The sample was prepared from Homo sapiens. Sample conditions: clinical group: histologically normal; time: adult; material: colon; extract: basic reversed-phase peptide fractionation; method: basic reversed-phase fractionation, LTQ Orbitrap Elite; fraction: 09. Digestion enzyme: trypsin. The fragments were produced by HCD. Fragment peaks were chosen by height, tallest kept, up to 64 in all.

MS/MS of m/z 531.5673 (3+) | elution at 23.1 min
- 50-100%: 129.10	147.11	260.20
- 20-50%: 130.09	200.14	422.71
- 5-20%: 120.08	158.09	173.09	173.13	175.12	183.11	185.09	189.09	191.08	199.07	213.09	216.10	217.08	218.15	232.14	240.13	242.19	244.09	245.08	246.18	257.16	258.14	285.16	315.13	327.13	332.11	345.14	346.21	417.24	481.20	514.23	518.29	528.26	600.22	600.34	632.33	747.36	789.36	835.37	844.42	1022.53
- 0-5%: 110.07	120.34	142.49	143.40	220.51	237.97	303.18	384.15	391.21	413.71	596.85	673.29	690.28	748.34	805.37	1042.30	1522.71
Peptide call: N[+0.9840]TDQASMPDNTAAQK (confidence 0.95)
Calculated monoisotopic mass: 1591.6784 Da; Mass error: +1.0 ppm; Backbone bonds with an ion: 9 of 14; Precursor neutral mass: 1591.680 Da; Residues whose order the peaks leave open: N1-T2, Q4-M7, A13-Q14
Fragment matches:
129.10 y1-18
130.09 y1-17
147.11 y1
189.09 a2
199.07 b2-18
217.08 b2
257.16 y2-18
258.14 y2-17
315.13 internal-DQA
327.13 internal-PDN
332.11 b3
345.14 internal-TDQ
346.21 y3
413.71 y8-18^2
417.24 y4
422.71 y8^2
518.29 y5
600.22 b6-18
632.33 y6
747.36 y7
844.42 y8